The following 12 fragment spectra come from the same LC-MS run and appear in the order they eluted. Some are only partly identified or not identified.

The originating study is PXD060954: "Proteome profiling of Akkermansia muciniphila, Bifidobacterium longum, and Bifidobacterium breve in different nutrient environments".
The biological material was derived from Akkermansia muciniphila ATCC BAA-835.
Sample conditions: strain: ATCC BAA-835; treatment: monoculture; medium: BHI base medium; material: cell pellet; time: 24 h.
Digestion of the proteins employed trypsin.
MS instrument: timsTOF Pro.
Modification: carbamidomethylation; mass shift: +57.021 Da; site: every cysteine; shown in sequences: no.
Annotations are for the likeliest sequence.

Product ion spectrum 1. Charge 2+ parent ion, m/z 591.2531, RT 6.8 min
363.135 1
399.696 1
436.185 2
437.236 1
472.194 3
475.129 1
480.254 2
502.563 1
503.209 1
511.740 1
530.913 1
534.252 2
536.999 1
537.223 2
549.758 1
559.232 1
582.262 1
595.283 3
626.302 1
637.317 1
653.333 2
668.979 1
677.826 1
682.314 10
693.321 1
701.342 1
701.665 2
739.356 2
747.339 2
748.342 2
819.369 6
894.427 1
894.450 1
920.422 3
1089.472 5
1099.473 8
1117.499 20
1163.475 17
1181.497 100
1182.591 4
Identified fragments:
y4+	480.254
y5+ +D	595.283
y6+ +S	682.314
y7+ +H	819.369
y8+ +T	920.422
b3+ +M[+15.9949]NT	363.135
precursor+	1181.497
Peptide: M[+15.9949]NTHSDFASR (90%)
Molecular formula: C47H72N16O18S
Mass error: -1.2 ppm
Species: Akkermansia muciniphila

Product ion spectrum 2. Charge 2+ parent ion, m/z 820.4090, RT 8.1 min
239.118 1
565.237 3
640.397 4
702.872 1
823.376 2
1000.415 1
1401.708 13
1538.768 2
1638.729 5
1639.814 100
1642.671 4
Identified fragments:
y6+	640.397
y13+	1401.708
y14+ +H	1538.768
b2+ +TH	239.118
b5+ +PND	565.237
b9+	1000.415
precursor+	1639.814
Peptide: THPNDPNSHPPLVSK (90%)
Molecular formula: C71H110N22O23
Mass error: -4.9 ppm
Species: Akkermansia muciniphila

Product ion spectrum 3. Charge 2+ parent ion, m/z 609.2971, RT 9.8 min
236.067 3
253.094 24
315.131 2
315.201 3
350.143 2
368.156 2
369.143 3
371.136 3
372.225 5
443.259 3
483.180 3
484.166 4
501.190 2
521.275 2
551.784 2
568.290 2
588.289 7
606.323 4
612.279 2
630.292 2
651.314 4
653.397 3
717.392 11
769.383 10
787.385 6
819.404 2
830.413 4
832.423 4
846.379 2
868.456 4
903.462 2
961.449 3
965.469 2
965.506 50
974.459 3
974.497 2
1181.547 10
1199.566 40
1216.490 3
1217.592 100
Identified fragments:
y3+ +PAK	315.201
y4+ +G	372.225
y5+ +A	443.259
y6+ +Y	606.323
y7+ +Y	769.383
y8+ +V	868.456
y9+ +P	965.506
y10++ +H	551.784
b2+ +DH	253.094
b3+ +P	350.143
b5+ +VY	612.279
b7+ +YA	846.379
precursor+	1217.592
PVYYAG internal	651.314
Peptide: DHPVYYAGPAK (99%)
Molecular formula: C57H80N14O16
Mass error: -6.6 ppm
Species: Akkermansia muciniphila
Another precursor seems to contribute: QQMLEPHTPH (2+, m/z 609.29): y5+ 588.289, b5+ 630.292, y7+ 830.413, y8+ 961.449

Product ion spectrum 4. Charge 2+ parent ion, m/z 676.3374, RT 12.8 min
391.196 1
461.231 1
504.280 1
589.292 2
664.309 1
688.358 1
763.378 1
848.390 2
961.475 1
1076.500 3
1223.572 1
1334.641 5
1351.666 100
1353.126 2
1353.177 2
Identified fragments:
y4+	461.231
y5+ +Q	589.292
y6+ +V	688.358
y7+ +C	848.390
y8+ +L	961.475
y9+ +D	1076.500
y10+ +F	1223.572
b3+ +KFD	391.196
b4+ +L	504.280
b5+ +C	664.309
b6+ +V	763.378
precursor+	1351.666
Peptide: KFDLCVQQADK (90%)
Molecular formula: C58H94N16O19S
Mass error: +0.0 ppm
Species: Akkermansia muciniphila

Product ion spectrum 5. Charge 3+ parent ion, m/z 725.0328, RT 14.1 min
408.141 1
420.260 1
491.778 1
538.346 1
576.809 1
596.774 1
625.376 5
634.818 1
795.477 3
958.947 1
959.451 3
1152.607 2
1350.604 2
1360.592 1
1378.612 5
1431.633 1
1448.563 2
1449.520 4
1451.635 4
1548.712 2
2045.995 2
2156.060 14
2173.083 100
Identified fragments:
y4+	538.346
y5+ +S	625.376
y7+ +AV	795.477
y11+	1152.607
y11++	576.809
y17++	958.947
b3+ +KKY	420.260
b10++	596.774
b12+ +GE	1378.612
b14+ +AV	1548.712
b12-H2O+	1360.592
b13-H2O+	1431.633
precursor+	2173.083
y17++ M+1	959.451
Peptide: KKYDEELDGNGEAVSHLLR (90%)
Molecular formula: C93H149N27O33
Mass error: -2.1 ppm
Species: Akkermansia muciniphila

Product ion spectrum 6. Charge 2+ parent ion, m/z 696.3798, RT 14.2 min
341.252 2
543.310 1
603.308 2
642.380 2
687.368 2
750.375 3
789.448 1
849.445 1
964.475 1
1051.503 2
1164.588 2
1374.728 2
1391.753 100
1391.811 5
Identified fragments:
y7+	603.308
y8+ +F	750.375
y9+ +V	849.445
y10+ +D	964.475
y11+ +S	1051.503
y12+ +I	1164.588
b3+ +KVI	341.252
b5+ +SD	543.310
b6+ +V	642.380
b7+ +F	789.448
precursor-H2O++	687.368
precursor+	1391.753
Peptide: KVISDVFGADAAAK (90%)
Molecular formula: C62H102N16O20
Mass error: -0.4 ppm
Species: Akkermansia muciniphila

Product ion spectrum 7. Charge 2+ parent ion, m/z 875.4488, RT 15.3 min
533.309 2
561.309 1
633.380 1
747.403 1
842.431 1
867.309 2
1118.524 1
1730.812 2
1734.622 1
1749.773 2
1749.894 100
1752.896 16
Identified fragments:
y9+	1118.524
b5+	533.309
b7+ +VD	747.403
precursor+	1749.894
Peptide: KGLAYVDEQTVEEIR (60%)

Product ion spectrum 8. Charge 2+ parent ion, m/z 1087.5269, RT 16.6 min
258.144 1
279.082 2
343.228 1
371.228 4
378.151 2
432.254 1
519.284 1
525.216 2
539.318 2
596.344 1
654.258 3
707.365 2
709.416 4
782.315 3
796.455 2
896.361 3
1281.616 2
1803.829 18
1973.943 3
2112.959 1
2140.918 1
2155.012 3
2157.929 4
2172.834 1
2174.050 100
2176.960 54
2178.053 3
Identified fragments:
y18+	1803.829
y20+ +GL	1973.943
b3+ +TVG	258.144
b4+ +L	371.228
b6+ +PA	539.318
b7+ +G	596.344
b8+ +I	709.416
b9+ +S	796.455
precursor+	2174.050
Peptide: TVGLPAGISGDEGEESTLQSAR (90%)
Molecular formula: C89H148N26O37
Mass error: -4.9 ppm
Species: Akkermansia muciniphila

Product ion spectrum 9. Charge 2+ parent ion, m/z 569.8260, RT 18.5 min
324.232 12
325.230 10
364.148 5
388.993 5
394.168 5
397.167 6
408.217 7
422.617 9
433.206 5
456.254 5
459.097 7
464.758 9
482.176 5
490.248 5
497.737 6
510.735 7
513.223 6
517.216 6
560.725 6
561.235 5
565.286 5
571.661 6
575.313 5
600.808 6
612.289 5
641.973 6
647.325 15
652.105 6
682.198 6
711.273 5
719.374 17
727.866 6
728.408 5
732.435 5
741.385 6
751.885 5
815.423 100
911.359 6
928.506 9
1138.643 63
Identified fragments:
y3+ +EER	433.206
y5+ +LT	647.325
y7+ +PA	815.423
y7++	408.217
y8+ +I	928.506
y8++	464.758
b3+ +LPI	324.232
y4-NH3+	517.216
precursor+	1138.643
Peptide: LPIPALTEER (90%)
Molecular formula: C51H87N13O16
Mass error: -1.7 ppm
Species: Akkermansia muciniphila

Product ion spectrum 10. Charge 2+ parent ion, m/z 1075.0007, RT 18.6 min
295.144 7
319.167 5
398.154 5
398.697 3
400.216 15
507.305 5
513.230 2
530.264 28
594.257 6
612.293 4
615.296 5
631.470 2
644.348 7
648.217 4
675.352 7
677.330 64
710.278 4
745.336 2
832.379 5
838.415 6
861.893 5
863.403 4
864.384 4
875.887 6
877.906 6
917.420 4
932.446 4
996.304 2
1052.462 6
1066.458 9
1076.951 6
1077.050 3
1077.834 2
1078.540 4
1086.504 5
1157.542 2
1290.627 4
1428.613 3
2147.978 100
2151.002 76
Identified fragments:
y3+ +GSR	319.167
y5+ +PN	530.264
y6+ +F	677.330
y7+ +W	863.403
y11+	1290.627
b5+	400.216
b8+ +ETD	745.336
b11+ +NVQ	1086.504
b12+ +A	1157.542
y5-NH3+	513.230
b7-H2O+	612.293
Peptide: GGATLETDNVQAEWFPNGSR (90%)
Molecular formula: C92H137N27O33
Mass error: -0.2 ppm
Species: Akkermansia muciniphila

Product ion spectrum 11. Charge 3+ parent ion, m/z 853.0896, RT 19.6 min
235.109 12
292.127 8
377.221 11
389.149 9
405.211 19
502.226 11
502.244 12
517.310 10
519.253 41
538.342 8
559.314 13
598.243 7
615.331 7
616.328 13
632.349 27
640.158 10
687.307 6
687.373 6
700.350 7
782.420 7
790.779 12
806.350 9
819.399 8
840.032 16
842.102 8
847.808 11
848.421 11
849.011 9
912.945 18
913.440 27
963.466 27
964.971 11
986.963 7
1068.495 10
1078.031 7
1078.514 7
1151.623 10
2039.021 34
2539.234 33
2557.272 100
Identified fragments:
y16++	912.945
y17++ +T	963.466
y18+ +I	2039.021
b2+ +SF	235.109
b3+ +G	292.127
b4+ +L	405.211
b5+ +N	519.253
b6+ +I	632.349
b5-NH3+	502.226
precursor+	2557.272
y16++ M+1	913.440
Peptide: SFGLNITLPYEQTSNHVVAHSDK (90%)
Molecular formula: C113H173N31O37
Mass error: -5.4 ppm
Species: Akkermansia muciniphila

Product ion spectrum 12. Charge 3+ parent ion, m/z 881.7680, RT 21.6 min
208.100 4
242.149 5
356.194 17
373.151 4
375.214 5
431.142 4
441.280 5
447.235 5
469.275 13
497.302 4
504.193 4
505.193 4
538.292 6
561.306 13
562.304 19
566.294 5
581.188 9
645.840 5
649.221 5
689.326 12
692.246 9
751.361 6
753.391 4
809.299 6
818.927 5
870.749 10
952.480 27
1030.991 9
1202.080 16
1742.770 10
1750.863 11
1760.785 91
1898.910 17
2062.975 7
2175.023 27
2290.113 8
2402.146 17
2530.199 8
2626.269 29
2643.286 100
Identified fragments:
y8++	447.235
y12++	645.840
y18++	1030.991
y19+ +N	2175.023
y21+ +NL	2402.146
y22+ +Q	2530.199
b2+ +LQ	242.149
b3+ +N	356.194
b4+ +L	469.275
b5-NH3+	566.294
a4+	441.280
precursor+	2643.286
Peptide: LQNLNYFDMVDVAQVGSTRPGYR (90%)
Molecular formula: C116H179N33O36S
Mass error: -3.4 ppm
Species: Akkermansia muciniphila